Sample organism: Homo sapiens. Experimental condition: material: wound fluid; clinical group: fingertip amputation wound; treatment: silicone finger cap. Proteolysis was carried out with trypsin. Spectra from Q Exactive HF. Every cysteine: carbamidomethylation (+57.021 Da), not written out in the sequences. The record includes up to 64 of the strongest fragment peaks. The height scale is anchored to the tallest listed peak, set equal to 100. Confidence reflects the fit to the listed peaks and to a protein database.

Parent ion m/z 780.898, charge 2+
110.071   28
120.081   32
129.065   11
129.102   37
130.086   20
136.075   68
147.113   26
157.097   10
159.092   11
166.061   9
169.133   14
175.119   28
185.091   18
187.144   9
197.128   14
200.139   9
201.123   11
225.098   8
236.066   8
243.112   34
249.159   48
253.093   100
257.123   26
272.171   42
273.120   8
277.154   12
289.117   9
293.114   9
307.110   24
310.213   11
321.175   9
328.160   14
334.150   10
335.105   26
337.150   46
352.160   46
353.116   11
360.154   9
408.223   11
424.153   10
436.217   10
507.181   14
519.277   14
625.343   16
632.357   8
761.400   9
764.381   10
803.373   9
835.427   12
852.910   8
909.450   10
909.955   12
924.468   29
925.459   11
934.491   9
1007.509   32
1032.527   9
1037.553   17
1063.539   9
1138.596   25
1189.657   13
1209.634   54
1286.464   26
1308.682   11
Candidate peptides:
  DHVFQVNNFEALK, 0.90
Elemental formula: C71H105N19O21 | Intensity explained: 32% | Organism: Homo sapiens | Stretches of unproven order: D1-H2, F4-Q5, N7-L12
Fragment annotation:
mz,ion
253.093,b2
1209.634,y10
352.160,b3
129.102,y1-H2O
120.081,imm. F
110.071,imm. H
147.113,y1
130.086,y1-NH3
328.160,int VNN
835.427,y7
1308.682,y11
334.150,b3-H2O
934.491,y8
225.098,a2